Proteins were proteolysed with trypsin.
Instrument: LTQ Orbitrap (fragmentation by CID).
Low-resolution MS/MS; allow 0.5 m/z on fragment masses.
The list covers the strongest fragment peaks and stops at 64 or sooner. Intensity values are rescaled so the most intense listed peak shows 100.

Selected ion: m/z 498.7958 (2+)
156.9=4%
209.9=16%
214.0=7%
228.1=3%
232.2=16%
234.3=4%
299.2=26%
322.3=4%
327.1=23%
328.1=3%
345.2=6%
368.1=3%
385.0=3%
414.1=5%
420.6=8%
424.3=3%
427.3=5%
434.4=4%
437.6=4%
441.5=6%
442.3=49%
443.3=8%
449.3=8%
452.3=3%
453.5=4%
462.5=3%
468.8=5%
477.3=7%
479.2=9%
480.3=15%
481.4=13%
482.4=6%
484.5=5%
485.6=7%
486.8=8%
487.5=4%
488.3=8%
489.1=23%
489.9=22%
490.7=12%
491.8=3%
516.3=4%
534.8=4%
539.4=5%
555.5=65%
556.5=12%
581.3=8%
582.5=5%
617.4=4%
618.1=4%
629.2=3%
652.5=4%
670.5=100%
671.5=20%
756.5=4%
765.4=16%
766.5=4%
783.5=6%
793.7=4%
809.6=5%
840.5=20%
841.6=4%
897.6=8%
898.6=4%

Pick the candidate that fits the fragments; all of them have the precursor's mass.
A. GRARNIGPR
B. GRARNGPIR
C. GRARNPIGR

C, GRARNPIGR.

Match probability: 90%
Peaks accounted for: 232.2 y(2)+ | 345.2 y(3)+ | 442.3 y(4)+ | 443.3 y(4)+ M+1 | 539.4 y(5)-NH3+ | 555.5 b(5)+ | 556.5 b(5)+ M+1 | 652.5 b(6)+ | 765.4 b(7)+ | 783.5 y(7)+